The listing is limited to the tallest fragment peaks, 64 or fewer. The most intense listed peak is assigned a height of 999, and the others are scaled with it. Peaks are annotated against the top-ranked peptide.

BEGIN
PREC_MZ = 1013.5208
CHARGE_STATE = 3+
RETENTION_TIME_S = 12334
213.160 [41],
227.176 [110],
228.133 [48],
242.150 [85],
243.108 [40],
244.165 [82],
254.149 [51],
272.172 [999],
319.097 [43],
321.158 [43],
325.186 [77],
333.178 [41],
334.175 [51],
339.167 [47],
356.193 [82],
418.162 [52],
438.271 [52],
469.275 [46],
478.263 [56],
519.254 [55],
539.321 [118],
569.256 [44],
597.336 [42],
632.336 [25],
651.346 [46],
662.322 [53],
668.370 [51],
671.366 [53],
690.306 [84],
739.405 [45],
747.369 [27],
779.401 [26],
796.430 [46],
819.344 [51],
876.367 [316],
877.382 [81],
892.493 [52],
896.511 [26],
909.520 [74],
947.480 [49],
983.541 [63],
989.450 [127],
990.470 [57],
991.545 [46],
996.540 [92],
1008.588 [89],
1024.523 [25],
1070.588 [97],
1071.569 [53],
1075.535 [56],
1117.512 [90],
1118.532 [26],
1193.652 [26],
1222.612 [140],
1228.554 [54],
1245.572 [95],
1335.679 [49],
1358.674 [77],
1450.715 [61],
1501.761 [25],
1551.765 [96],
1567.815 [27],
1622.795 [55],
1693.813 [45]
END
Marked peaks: 213.160: int LV, 227.176: int LL, 228.133: int NL, 242.150: int LQ, 243.108: b2, 272.172: y2, 339.167: b3-NH3, 356.193: b3, 469.275: b4, 597.336: b5, 651.346: b6-NH3, 668.370: b6, 690.306: y6, 739.405: b7, 779.401: b8-NH3, 796.430: b8, 819.344: y7, 876.367: y8, 892.493: b9-NH3, 909.520: b9, 989.450: y9, 991.545: b10-NH3, 1008.588: b10, 1117.512: y10, 1193.652: b12, 1228.554: y11-NH3, 1245.572: y11, 1358.674: y12, 1567.815: b16
Sequence: QNLLQAAGLVGQTSGELLQQIGESDTDPR
Match confidence: secure, 98%
Modifications: none | Chemical formula: C127H212N38O48 | Theoretical neutral mass: 3037.5316 Da | Matched intensity: 59% | Bond coverage: 19 of 28 | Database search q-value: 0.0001 | Protein match: Talin 1 (TLN1, H0YUF7) | Order not shown by the fragments: Q1-N2, G11-Q12, T13-E16, S24-D27, P28-R29
Apparently also in the isolation window: YGIAATDIFQTVDLWEGK (2+, m/z 1014.01): 333.178: y3, 334.175: b3, 519.254: y4, 632.336: y5, 747.369: y6, 947.480: y8, 1075.535: y9, 1222.612: y10, 1450.715: y12, 1551.765: y13, 1622.795: y14

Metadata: The sample was taken from Taeniopygia guttata. The study characterises the germline-restricted chromosome (GRC) of the zebra finch and tests whether GRC-linked gene paralogs are translated. Testes from seven males and ovaries from two females were analysed by gel-fractionated shotgun proteomics, searching for peptides specific to GRC-linked versus autosomal paralogs. Peptides were generated by digestion with trypsin. Measured on Q Exactive (HCD).